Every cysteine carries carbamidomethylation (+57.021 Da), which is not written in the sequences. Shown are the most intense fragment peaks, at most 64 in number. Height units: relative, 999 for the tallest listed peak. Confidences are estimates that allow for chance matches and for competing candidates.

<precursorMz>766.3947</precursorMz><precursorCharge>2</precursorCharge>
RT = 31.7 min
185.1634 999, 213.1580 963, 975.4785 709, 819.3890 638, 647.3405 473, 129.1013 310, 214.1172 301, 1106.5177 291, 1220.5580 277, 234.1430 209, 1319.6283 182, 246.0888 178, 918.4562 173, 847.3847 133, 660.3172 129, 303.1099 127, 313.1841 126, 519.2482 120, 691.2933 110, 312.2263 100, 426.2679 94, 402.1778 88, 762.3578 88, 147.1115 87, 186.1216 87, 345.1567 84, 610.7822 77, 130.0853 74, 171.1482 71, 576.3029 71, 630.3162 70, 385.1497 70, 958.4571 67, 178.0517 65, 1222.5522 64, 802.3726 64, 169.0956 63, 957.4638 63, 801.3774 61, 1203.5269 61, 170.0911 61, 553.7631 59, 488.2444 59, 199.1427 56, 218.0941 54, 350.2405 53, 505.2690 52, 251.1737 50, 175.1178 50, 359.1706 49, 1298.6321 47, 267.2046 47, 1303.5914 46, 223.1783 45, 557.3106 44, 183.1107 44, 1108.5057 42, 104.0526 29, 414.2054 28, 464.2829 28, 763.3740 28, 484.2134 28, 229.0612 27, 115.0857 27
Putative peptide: IVVNMGVGDAARDSK
Estimated confidence: almost certain
PTMs: none
Molecular formula: C63H110N20O22S
Share of listed intensity explained: 85%
Backbone bonds with an ion: 11 of 14
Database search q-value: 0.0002
From protein: Large ribosomal subunit protein uL5 (rplE, Q9L0C8)
Organism: Streptomyces coelicolor
Measured neutral mass: 1530.775 Da
Assigned peaks: M immonium 104.0526 | y1-H2O 129.1013 | y1-NH3 130.0853 | y1 147.1115 | int VV-CO 171.1482 | a2 185.1634 | int VN-CO 186.1216 | int VV 199.1427 | b2 213.1580 | int VN 214.1172 | int NM-CO 218.0941 | y2 234.1430 | int NM 246.0888 | int NMG 303.1099 | b3 312.2263 | int VVN 313.1841 | int VNM 345.1567 | int VNMG 402.1778 | int DAAR 414.2054 | b4 426.2679 | y10++ 488.2444 | y4 505.2690 | y11++ 553.7631 | b5 557.3106 | y5 576.3029 | y12++ 610.7822 | y6-NH3 630.3162 | y6 647.3405 | y13++ 660.3172 | y8-H2O 801.3774 | y8 819.3890 | y9 918.4562 | y10-H2O 957.4638 | y10-NH3 958.4571 | y10 975.4785 | y11 1106.5177 | y12-NH3 1203.5269 | y12 1220.5580 | b13 1298.6321 | y13 1319.6283

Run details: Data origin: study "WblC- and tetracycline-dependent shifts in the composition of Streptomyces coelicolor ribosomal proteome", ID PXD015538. The sample is from Streptomyces coelicolor A3(2). Conditions of this sample: strain: A3(2); material: 70S ribosome fraction; genotype: wild type; treatment: untreated. Proteolysis: trypsin. Instrument: Q Exactive; fragmentation: HCD.